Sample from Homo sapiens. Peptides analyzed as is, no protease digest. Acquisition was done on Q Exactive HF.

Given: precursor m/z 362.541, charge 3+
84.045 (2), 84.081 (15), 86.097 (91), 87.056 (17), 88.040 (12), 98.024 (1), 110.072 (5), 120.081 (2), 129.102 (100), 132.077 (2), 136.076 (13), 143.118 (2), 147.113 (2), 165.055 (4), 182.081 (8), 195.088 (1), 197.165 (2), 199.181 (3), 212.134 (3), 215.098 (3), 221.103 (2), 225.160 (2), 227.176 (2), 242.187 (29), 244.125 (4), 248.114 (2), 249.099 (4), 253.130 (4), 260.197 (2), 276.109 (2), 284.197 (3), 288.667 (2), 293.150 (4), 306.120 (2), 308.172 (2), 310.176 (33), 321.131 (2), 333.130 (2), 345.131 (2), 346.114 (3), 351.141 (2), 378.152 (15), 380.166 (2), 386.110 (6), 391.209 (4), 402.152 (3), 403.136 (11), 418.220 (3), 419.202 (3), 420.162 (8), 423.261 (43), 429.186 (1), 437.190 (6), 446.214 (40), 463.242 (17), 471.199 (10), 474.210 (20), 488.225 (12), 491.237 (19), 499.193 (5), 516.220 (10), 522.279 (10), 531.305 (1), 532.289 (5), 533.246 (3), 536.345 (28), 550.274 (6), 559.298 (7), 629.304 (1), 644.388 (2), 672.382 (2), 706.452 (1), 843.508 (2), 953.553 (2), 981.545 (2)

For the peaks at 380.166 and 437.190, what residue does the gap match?
Measured gap 57.024 versus residue mass 57.021: a match to glycine (G).

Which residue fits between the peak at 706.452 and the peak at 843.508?
The peaks are 137.056 apart, matching histidine (H) with residue mass 137.059.

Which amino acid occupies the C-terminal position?
Tyrosine (Y).

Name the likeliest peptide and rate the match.
#1 NQHGIILKY, very strong, 99%

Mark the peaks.
imm(Q-NH3) 84.045, imm(K-NH3) 84.081, imm(L/I) 86.097, a1 87.056, imm(H) 110.072, imm(Y) 136.076, y1 182.081, y3^2 212.134, internal GII 284.197, y2-NH3 293.150, internal HGI 308.172, y2 310.176, b3 380.166, b4-NH3 420.162, y3 423.261, b4 437.190, a5 522.279, b5-NH3 533.246, y4 536.345, b5 550.274, y6 706.452, y7 843.508

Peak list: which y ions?
y1, y2, y3, y4, y6 and y7.

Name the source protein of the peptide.
ADP-ribosylation factor-like protein 6-interacting protein 1 (ARL6IP1, Q15041), residues 175 to 183.

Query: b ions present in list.
b3, b4 and b5.